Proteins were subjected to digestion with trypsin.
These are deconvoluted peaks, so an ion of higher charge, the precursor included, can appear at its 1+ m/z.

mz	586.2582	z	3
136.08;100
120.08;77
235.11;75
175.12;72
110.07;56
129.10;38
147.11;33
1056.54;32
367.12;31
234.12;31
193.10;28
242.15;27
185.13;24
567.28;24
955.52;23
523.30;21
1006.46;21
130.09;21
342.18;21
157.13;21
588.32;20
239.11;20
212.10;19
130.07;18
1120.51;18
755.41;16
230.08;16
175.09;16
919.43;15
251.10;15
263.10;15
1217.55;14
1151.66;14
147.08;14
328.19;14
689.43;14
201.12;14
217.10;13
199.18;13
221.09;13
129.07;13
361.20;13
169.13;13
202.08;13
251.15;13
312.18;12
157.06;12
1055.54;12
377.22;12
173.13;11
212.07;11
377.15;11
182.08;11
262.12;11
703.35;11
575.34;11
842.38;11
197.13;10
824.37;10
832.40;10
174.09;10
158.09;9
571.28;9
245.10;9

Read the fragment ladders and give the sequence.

The precursor is at m/z 586.2582, its charge is 3+, and its neutral mass is 1755.753 Da.

The y ladder begins at 19.018 (water plus a proton) and is read from the C-terminus:
y1 175.12: +156.10 = R
y2 312.18: +137.06 = H
y4 588.32: +276.14 = maybe L/I + Y; order not shown
y5 703.35: +115.03 = D
y6 832.40: +129.05 = E
y7 919.43: +87.03 = S
y8 1006.46: +87.03 = S
y9 1120.51: +114.05 = N
y10 1217.55: +97.04 = P
Whole peptide (MH+) minus the last y ion: 539.21 = a stretch of undetermined residues

b-ion ladder, read starting at the N-terminus, from a single proton (1.007):
b2 262.12: +261.11 = maybe F + N; order not shown
b3 377.15: +115.03 = D

Joining the ladders at b 377.15 and y 1217.55: 163.07 = Y

What the steps support is <261.11>DYPNSSED<276.14>HR; they leave the rest open.

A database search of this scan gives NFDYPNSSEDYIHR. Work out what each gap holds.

NF accounts for the 261.11 gap (calc. 261.111).
YI accounts for the 276.14 gap (calc. 276.147).
Its calculated mass is 1755.749 Da, and the precursor gives 1755.753.

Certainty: secure
Matched peaks:
imm Y: 136.08
imm F: 120.08
y1: 175.12
imm H: 110.07
a2: 234.12
y8: 1006.46
y4: 588.32
y9: 1120.51
y7: 919.43
y10: 1217.55
y2: 312.18
b3: 377.15
b2: 262.12
y5: 703.35
y6: 832.40
y1-NH3: 158.09
b2-NH3: 245.10